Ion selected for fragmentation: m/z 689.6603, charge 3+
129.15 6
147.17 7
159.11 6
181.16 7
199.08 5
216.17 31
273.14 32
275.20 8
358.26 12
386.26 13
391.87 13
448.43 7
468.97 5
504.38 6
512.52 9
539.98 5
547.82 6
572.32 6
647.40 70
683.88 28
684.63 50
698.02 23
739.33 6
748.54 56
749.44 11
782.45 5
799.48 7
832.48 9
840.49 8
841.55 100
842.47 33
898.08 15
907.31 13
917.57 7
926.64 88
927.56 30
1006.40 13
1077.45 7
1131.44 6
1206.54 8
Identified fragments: 147.17: y1 | 1206.54: y11 | 647.40: y12++ | 698.02: y13++ | 748.54: y14++ | 841.55: y15++ | 898.08: y16++ | 926.64: y17++ | 216.17: b2 | 273.14: b3 | 386.26: b4 | 572.32: b5 | 129.15: y1-H2O | 739.33: y14-H2O++ | 832.48: y15-H2O++ | 917.57: y17-H2O++ | 199.08: b2-NH3 | 358.26: a4 | 683.88: p-H2O+++ | 159.11: imm. W
Peptide: SQGLWTTSPESSSREDATK (high)
PTMs: none
Share of listed intensity explained: 68%
Backbone bonds with an ion: 8 of 18
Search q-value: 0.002
Organism: Mus musculus
Observed mass: 2065.959 Da
Order taken from the database: S1-Q2, P9-T18

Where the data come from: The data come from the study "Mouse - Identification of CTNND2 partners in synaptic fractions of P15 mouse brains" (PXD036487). Sample from Mus musculus. Sample details: strain: Swiss; material: brain synaptic membrane fraction; time: postnatal day 15. For digestion, trypsin was used. Note that the data were acquired on Orbitrap Fusion with HCD fragmentation. MS2 resolution: low (0.5 m/z tolerance).